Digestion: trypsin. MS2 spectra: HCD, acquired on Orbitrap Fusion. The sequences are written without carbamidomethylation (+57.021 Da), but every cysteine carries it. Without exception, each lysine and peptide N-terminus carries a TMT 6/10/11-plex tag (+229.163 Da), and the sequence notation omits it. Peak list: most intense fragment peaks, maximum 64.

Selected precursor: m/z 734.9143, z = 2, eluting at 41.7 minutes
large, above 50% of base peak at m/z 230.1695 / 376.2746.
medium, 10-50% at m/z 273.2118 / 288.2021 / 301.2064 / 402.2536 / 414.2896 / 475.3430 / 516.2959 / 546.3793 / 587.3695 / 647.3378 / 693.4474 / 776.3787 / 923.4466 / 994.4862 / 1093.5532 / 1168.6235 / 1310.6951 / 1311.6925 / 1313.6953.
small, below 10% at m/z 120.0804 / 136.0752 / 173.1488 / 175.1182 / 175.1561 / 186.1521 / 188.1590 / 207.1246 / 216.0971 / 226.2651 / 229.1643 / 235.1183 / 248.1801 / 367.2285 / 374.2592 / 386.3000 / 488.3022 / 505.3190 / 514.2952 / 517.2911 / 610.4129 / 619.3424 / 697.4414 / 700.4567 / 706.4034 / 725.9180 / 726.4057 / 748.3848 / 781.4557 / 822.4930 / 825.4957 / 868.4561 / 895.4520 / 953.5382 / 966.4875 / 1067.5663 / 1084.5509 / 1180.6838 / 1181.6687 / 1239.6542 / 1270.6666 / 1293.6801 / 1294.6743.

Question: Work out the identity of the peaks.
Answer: 376.2746 = y_1 +K | 475.3430 = y_2 +V | 546.3793 = y_3 +A | 693.4474 = y_4 +F | 822.4930 = y_5 +E | 953.5382 = y_6 +M | 1067.5663 = y_7 +N | 1168.6235 = y_8 +T | 301.2064 = b_1 +A | 402.2536 = b_2 +T | 516.2959 = b_3 +N | 647.3378 = b_4 +M | 776.3787 = b_5 +E | 923.4466 = b_6 +F | 994.4862 = b_7 +A | 1093.5532 = b_8 +V | 273.2118 = a_1 | 374.2592 = a_2 | 488.3022 = a_3 | 619.3424 = a_4 | 748.3848 = a_5 | 895.4520 = a_6 | 966.4875 = a_7 | 726.4057 = precursor-NH3^2+ | 216.0971 = int TN | 120.0804 = imm(F) | 230.1695 = tag ion

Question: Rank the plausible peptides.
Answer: ATNMEFAVK
Assignment confidence: 0.99

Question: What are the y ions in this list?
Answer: y1, y2, y3, y4, y5, y6, y7 and y8.